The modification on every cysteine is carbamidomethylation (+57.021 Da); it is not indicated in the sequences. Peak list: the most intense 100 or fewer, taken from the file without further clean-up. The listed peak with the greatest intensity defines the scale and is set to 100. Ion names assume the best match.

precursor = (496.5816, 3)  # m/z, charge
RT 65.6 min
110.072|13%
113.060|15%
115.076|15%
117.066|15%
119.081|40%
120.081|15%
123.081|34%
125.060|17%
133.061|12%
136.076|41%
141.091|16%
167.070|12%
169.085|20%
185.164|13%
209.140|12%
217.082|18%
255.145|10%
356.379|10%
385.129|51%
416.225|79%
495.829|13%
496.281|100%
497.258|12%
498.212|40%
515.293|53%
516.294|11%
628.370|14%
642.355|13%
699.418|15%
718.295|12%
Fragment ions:
416.225 y4
515.293 y5 +V
628.370 y6 +L
699.418 y7 +A
217.082 b2 +SE
718.295 b7
255.145 y2-NH3
516.294 y5 iso1
Best hit: SEVTADDAALVSGPR [90%]
Mods: none | Theoretical neutral mass: 1486.7264 Da | Mass error: -2.3 ppm | Matched intensity: 29% | Backbone bonds with an ion: 6 of 14 | Residues the ladder does not order: S1-E2, V3-D7, S12-R15

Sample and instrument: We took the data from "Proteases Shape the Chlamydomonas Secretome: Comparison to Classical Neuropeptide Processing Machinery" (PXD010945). In terms of species, the sample is from Chlamydomonas reinhardtii. Digest: trypsin. The experiment used Orbitrap Fusion as its mass spectrometer.